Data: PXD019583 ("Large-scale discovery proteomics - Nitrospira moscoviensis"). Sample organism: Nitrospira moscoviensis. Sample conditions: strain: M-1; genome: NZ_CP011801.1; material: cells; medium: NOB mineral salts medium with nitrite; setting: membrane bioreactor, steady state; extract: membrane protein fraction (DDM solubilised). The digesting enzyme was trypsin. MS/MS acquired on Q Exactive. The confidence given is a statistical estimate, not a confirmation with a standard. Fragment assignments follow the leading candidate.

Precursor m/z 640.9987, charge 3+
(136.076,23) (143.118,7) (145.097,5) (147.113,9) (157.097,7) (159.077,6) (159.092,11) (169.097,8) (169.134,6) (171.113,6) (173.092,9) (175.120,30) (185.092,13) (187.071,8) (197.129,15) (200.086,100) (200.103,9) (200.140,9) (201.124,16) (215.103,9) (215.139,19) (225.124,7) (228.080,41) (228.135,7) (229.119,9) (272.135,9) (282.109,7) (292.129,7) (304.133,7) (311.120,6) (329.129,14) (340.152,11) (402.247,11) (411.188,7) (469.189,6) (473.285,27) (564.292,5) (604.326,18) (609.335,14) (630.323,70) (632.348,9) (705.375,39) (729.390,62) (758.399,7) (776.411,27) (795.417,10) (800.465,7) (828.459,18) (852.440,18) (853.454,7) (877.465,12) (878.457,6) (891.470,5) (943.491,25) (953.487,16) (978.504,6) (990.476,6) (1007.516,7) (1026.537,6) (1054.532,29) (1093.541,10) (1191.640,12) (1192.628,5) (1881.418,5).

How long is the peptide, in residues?
A total of 18 residues.

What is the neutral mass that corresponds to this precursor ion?
1919.974 Da. Working: subtract the proton mass 1.00728 from the m/z, then multiply by 3.

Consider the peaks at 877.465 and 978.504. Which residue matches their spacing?
The spacing comes out at 101.039. That corresponds to threonine (T), residue mass 101.048.

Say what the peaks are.
175.120 is y(1) +R, 402.247 is y(3) +LN, 473.285 is y(4) +A, 604.326 is y(5) +M, 705.375 is y(6) +T, 776.411 is y(7) +A, 877.465 is y(8) +T, 978.504 is y(9) +T, 1093.541 is y(10) +D, 630.323 is b(6), 729.390 is b(7) +V, 828.459 is b(8) +V, 943.491 is b(9) +D, 272.135 is y(2)-NH3, 758.399 is y(7)-H2O, 1026.537 is b(10)-H2O, 564.292 is b(11)-H2O++, 800.465 is a(8), 304.133 is int ATM

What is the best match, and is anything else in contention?
RLSGTDVVDTTATMALNR (99%)